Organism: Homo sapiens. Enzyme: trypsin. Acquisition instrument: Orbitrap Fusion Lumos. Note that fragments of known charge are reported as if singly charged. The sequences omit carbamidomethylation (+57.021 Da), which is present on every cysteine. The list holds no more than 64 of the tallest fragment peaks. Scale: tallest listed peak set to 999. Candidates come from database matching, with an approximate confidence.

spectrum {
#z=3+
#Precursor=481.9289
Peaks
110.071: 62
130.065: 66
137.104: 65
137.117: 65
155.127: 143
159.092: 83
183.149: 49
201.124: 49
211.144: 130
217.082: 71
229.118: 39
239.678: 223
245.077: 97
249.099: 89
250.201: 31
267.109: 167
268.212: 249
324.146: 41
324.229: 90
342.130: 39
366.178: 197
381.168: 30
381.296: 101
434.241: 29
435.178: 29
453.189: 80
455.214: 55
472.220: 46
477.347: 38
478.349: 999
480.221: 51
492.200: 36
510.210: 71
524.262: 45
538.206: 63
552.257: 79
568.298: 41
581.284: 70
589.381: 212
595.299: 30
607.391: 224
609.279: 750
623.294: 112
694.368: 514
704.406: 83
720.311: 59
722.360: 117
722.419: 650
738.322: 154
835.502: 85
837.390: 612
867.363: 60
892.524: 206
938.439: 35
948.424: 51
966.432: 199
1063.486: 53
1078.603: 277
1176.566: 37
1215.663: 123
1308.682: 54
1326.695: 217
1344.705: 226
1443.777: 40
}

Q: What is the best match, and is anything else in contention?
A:
#1 VEHWGLDEPLLK[Label:13C(6)15N(2)] (confidence 99%)

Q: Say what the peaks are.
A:
y1 155.127
y2 268.212
y3 381.296
y4 478.349
y4²⁺ 239.678
y5 607.391
y6 722.419
y7 835.502
y8 892.524
y9 1078.603
y10 1215.663
y11 1344.705
b2 229.118
b3 366.178
b4 552.257
b5 609.279
b6 722.360
b7 837.390
b8 966.432
b9 1063.486
b10 1176.566
y1-H2O 137.117
y2-H2O 250.201
y5-H2O 589.381
y6-H2O 704.406
y11-H2O 1326.695
b8-H2O 948.424
a2 201.124
a4 524.262
a5 581.284
a6 694.368
a8 938.439
prec 1443.777
int PL-CO 183.149
int PL 211.144
int DE-CO 217.082
int DE 245.077
int EH-H2O 249.099
int EH 267.109
int HW 324.146
int PLL 324.229
int DEP 342.130
int HWG 381.168
int EHW-H2O 435.178
int EHW 453.189
int LDEP 455.214
int WGLD 472.220
int EHWG 510.210
imm H 110.071
imm W 159.092

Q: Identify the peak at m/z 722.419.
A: Peak m/z 722.419 -> y6: the last 6 residues (DEPLLK), charge 1+.

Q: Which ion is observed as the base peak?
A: m/z 478.349 = y4; the last 4 residues (PLLK), charge 1+.

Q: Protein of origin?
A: HLA class II histocompatibility antigen, DR alpha chain (HLA-DRA, P01903), residues 190 to 201 (not unique: other genes encoding it, 1).

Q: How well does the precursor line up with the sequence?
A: Calc. m/z 481.9289, error 0.0 ppm.